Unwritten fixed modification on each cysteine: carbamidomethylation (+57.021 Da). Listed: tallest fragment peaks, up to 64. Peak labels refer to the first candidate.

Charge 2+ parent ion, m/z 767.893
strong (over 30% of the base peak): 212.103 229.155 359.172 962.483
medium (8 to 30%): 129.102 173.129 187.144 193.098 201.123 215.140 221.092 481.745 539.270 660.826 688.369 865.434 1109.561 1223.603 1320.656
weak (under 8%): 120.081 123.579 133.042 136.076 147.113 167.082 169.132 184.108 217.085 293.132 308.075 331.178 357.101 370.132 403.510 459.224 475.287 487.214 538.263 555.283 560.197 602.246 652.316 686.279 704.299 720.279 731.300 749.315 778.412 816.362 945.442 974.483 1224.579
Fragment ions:
- y9, 962.483
- internal PN, 212.103
- internal PNF, 359.172
- y12^2+, 660.826
- y10, 1109.561
- y1-H2O, 129.102
- a2, 187.144
- y12, 1320.656
- y8, 865.434
- y11, 1223.603
- b2, 215.140
- y9^2+, 481.745
- y4, 475.287
- Imm-F, 120.081
- y12-NH3^2+, 652.316
- y10^2+, 555.283
- internal PN-CO, 184.108
- y1, 147.113
- internal SE, 217.085
- y9-NH3, 945.442
Peptide matches: {"TLPNFPSSSESQLK": "confident, 99%"}
Mods: none
Molecular formula: C67H107N17O24
Monoisotopic mass: 1533.7675 Da
Cleavages seen: 7 of 13
Organism: Danio rerio
Order not fixed by the main ion series: T1-L2, S7-E10, S11-L13

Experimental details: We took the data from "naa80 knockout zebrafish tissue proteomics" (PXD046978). Material from Danio rerio was analysed. Sample details: material: gut; genotype: wild type. Enzymatic digestion was performed using trypsin. Setup: Orbitrap Exploris 480, HCD.